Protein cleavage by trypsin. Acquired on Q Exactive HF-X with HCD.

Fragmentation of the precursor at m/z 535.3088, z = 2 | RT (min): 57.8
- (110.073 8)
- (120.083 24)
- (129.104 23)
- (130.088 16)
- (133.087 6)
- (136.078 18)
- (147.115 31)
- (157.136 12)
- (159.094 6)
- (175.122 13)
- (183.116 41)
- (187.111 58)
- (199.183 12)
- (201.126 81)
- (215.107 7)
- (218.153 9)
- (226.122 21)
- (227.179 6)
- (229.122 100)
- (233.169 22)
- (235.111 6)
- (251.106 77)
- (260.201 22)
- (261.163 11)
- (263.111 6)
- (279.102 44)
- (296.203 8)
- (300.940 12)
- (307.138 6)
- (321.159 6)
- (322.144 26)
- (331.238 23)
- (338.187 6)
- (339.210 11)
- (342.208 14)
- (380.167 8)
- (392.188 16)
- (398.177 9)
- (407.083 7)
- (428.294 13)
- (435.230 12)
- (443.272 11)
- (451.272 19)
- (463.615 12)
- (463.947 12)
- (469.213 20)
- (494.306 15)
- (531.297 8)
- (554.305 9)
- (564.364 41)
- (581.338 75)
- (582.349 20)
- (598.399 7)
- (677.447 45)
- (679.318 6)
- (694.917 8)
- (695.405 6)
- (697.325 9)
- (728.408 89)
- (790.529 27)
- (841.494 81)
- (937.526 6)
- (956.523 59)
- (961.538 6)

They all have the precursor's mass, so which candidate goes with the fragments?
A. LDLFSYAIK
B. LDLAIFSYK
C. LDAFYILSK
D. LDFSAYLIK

Best fit: A

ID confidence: almost certain
What each peak is: 120.083 imm(F); 129.104 y1-18; 130.088 y1-17; 136.078 imm(Y); 147.115 y1; 201.126 a2; 229.122 b2; 233.169 internal LF-28; 235.111 internal FS; 251.106 internal SY; 260.201 y2; 261.163 internal LF; 322.144 internal SYA; 331.238 y3; 342.208 b3; 380.167 internal FSY-18; 398.177 internal FSY; 435.230 internal SYAI; 469.213 internal FSYA; 494.306 y4; 581.338 y5; 728.408 y6; 841.494 y7; 956.523 y8